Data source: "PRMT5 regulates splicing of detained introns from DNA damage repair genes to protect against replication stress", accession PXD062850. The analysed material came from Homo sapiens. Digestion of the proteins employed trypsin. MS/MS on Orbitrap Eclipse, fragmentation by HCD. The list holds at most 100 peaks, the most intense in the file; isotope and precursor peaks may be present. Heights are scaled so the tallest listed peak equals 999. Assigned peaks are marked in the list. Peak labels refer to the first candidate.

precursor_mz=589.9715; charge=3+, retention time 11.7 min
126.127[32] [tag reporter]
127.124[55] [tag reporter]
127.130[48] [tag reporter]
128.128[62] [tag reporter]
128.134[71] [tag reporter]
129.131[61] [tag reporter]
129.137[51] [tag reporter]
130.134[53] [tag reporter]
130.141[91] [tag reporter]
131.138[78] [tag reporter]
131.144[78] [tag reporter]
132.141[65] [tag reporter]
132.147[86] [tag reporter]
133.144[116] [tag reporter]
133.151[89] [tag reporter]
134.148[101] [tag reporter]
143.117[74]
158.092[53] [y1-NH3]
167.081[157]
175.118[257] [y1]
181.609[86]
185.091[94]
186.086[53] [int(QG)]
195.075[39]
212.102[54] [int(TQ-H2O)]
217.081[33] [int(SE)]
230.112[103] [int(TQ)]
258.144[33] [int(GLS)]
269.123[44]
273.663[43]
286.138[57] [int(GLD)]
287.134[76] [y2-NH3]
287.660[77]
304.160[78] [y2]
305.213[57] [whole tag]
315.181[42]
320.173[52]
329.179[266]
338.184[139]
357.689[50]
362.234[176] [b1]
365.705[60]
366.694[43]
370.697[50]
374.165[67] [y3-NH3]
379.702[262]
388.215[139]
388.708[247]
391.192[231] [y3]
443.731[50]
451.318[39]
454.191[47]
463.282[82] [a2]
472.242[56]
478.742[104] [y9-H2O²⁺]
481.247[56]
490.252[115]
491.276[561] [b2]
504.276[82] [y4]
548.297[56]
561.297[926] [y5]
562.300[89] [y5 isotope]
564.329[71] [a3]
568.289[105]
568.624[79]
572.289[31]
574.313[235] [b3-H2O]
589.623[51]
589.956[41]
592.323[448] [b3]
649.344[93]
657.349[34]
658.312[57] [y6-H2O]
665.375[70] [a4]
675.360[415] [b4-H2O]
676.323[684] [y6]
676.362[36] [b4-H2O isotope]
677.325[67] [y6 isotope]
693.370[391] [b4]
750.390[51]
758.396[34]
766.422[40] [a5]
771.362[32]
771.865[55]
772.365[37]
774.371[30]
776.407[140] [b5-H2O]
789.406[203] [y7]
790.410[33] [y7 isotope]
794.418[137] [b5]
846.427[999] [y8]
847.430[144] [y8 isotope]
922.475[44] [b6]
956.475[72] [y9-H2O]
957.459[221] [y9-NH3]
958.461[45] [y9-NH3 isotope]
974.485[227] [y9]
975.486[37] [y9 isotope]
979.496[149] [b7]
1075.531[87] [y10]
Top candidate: [TMTpro]-GETTTQGLDGLSER (99%)
Mods: a TMTpro tag on the N-terminus; Bonds covered: 13 of 13; Precursor neutral mass: 1766.893 Da; Peptide ends: one end was not made by the enzyme; Order not fixed by the main ion series: none